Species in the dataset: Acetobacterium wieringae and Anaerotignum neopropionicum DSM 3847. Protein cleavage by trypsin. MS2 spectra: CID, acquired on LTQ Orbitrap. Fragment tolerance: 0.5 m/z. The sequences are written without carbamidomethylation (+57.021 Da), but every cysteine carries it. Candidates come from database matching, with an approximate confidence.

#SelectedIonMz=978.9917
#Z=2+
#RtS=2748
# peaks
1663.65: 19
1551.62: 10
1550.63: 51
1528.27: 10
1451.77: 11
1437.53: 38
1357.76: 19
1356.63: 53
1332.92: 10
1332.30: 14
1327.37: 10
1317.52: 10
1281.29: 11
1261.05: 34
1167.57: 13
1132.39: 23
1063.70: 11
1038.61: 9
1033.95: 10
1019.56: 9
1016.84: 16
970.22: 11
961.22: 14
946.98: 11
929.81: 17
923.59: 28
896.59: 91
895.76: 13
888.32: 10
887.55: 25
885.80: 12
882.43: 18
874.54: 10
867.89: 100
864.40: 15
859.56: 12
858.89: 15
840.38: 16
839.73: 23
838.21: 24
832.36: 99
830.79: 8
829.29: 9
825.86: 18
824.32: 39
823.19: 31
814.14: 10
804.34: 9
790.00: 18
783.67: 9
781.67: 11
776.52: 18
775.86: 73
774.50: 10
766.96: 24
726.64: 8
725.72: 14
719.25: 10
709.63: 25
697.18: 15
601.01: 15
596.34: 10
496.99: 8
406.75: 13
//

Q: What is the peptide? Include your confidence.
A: SVLEGDPHALIEAM(ox)AIAGF, very strong, 99%

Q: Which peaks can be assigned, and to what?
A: 867.89 = b17^2+; 832.36 = b16^2+; 896.59 = b18^2+; 775.86 = b15^2+; 1356.63 = y13; 1550.63 = b15; 1132.39 = b11; 1357.76 = y13 iso1; 1663.65 = b16; 601.01 = b6; 885.80 = y17^2+; 970.22 = parent-H2O^2+; 1551.62 = b15 iso1; 1019.56 = b10; 829.29 = y16^2+

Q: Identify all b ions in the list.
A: b6, b10, b11, b15, b16, b17 and b18.